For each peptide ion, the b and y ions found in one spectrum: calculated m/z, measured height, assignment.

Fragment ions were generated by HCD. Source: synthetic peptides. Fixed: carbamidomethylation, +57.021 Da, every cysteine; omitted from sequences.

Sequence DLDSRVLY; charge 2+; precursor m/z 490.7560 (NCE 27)
752.394 (100%) y6
182.081 (74%) y1
229.118 (49%) b2
799.431 (28%) b7
637.367 (27%) y5
686.347 (23%) b6
295.165 (14%) y2
587.278 (10%) b5
344.145 (7%) b3
343.677 (6%) b6 2+
294.143 (4%) b5 2+
550.335 (3%) y4
433.243 (2%) y7 2+
400.219 (1%) b7 2+

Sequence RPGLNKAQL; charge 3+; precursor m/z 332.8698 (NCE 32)
311.183 (100%) b3
254.161 (26%) b2
538.310 (19%) b5
424.267 (13%) b4
132.102 (11%) y1
369.224 (4%) b7 2+
573.336 (3%) y5
666.405 (3%) b6
459.293 (2%) y4
127.584 (1%) b2 2+

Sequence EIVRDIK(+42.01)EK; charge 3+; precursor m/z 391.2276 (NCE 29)
415.740 (100%) y6 2+
465.274 (91%) y7 2+
446.261 (62%) y3
147.113 (19%) y1
276.155 (16%) y2
521.816 (10%) y8 2+
674.372 (8%) y5
559.345 (5%) y4

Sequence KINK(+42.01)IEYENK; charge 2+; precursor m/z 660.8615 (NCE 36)
261.156 (100%) y2
147.113 (47%) y1
553.262 (47%) y4
682.304 (44%) y5
1079.537 (42%) y8
768.461 (36%) b6
795.388 (36%) y6
526.335 (31%) b4
639.419 (28%) b5
390.198 (17%) y3
931.525 (17%) b7
1192.621 (17%) y9
242.186 (14%) b2
356.229 (14%) b3
965.494 (14%) y7
1060.567 (11%) b8